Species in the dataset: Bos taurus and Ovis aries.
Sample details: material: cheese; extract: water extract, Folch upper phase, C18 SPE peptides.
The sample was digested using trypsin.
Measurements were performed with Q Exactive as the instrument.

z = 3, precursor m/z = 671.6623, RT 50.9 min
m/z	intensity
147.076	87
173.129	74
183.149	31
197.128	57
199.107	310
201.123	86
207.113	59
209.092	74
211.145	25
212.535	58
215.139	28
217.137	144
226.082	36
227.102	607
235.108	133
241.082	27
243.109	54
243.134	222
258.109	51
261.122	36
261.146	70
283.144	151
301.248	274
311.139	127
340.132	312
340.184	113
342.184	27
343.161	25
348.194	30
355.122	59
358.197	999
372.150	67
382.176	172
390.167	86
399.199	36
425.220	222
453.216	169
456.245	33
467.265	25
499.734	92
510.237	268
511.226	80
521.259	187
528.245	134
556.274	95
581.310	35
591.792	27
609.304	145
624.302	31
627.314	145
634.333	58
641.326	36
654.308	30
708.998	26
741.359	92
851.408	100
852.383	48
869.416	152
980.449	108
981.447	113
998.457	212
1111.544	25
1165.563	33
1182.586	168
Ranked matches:
* EPMIGVNQELAYFYPEL [secure]
PTMs: none
Precursor mass error: +2.5 ppm
Bond coverage: 11 of 16
Species: Bos taurus
Neutral mass: 2011.965 Da
Termini: one end was not made by the enzyme
Order not fixed by the main ion series: E1-P2, M3-G5, Y12-F13, E16-L17
Explained peaks:
a2+	199.107
int(AY-CO)	207.113
b2-H2O+	209.092
b2+	227.102
int(AY)	235.108
int(NQ)	243.109
y2-H2O+	243.134
int(QE)	258.109
int(YP)	261.122
y2+	261.146
int(YF-CO)	283.144
int(YF)	311.139
b3-H2O+	340.132
y3-H2O+	340.184
int(PMI)	342.184
int(LAY)	348.194
y3+	358.197
int(NQE)	372.150
int(AYF)	382.176
int(YPE)	390.167
int(GVNQ)	399.199
b4-H2O+	453.216
b5-H2O+	510.237
y4+	521.259
b5+	528.245
b6-H2O+	609.304
b6+	627.314
b7+	741.359
b8-H2O+	851.408
b8-NH3+	852.383
b8+	869.416
b9-H2O+	980.449
b9-H2O+ iso1	981.447
b9+	998.457
b10+	1111.544
b11-NH3+	1165.563
b11+	1182.586